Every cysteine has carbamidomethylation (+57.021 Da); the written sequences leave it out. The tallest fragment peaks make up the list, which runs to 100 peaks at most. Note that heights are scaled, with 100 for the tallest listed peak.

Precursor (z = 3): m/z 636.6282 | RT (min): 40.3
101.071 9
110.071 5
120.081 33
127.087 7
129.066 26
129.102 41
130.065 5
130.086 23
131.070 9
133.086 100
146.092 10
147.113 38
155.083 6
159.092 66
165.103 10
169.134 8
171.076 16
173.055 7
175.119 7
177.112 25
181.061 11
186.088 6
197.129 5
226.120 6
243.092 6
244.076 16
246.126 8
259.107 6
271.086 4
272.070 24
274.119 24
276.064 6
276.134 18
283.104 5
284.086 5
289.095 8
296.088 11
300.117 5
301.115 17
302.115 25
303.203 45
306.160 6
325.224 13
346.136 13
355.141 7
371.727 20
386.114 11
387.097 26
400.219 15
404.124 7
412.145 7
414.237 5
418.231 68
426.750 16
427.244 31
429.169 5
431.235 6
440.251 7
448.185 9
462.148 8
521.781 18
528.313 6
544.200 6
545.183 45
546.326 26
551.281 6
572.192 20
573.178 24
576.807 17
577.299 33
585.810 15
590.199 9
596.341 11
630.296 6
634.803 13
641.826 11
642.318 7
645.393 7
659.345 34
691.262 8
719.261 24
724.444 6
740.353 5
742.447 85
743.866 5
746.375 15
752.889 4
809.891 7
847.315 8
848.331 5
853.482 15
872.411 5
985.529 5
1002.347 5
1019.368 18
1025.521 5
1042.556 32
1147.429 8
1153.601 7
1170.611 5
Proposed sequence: QCDWFQGDQPVKN(deam)GVK selected as M+1 90%
Mods: deamidation on N13
Molecular formula: C83H123N23O27S
Monoisotopic mass: 1905.8679 Da
Intensity explained: 67%
Backbone bonds with an ion: 12 of 15
From protein: Collagen alpha-3(VI) chain (Col6a3, E9PWQ3)
Location: 2832-2847
Protein's organism: Mus musculus
Neutral mass: 1906.863 Da (M+1 peak)
Peak identities: 101.071 [a1+]; 120.081 [immonium F]; 129.102 [y1-H2O+]; 130.086 [y1-NH3+]; 147.113 [y1+]; 159.092 [immonium W]; 169.134 [internal PV-CO]; 173.055 [internal GD]; 186.088 [internal QG]; 197.129 [internal PV]; 226.120 [internal QP]; 271.086 [b2-H2O+]; 272.070 [b2-NH3+]; 274.119 [internal DW-CO]; 276.064 [internal CD]; 276.134 [internal FQ]; 289.095 [b2+]; 301.115 [internal QGD]; 302.115 [internal DW]; 303.203 [y3+]; 325.224 [internal PVK]; 371.727 [y7++]; 386.114 [b3-H2O+]; 387.097 [b3-NH3+]; 400.219 [y4-H2O+]; 404.124 [b3+]; 418.231 [y4+]; 427.244 [y8-NH3++]; 440.251 [internal PVKN(deam)]; 448.185 [internal FQGD]; 462.148 [internal CDW]; 521.781 [y10++]; 546.326 [y5+]; 572.192 [b4-H2O+]; 573.178 [b4-NH3+]; 576.807 [y11-H2O++]; 577.299 [y11-NH3++]; 585.810 [y11++]; 590.199 [b4+]; 596.341 [internal PVKN(deam)GV]; 630.296 [precursor-H2O+++]; 645.393 [y6+]; 659.345 [y12++]; 719.261 [b5-H2O+]; 742.447 [y7+]; 743.866 [y13-NH3++]; 809.891 [y14++]; 847.315 [b6-H2O+]; 853.482 [y8-NH3+]; 985.529 [y9+]; 1019.368 [b8-H2O+]; 1025.521 [y10-NH3+]; 1042.556 [y10+]; 1147.429 [b9-H2O+]; 1170.611 [y11+]

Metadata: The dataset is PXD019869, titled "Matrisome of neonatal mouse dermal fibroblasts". Sample organism: Mus musculus. Experimental condition: material: extracellular matrix deposited by neonatal dermal fibroblasts; genotype: wild type; extract: decellularized matrix, urea solubilized, deglycosylated, Lys-C/trypsin digest. Digestion: trypsin. MS used: LTQ Orbitrap Velos.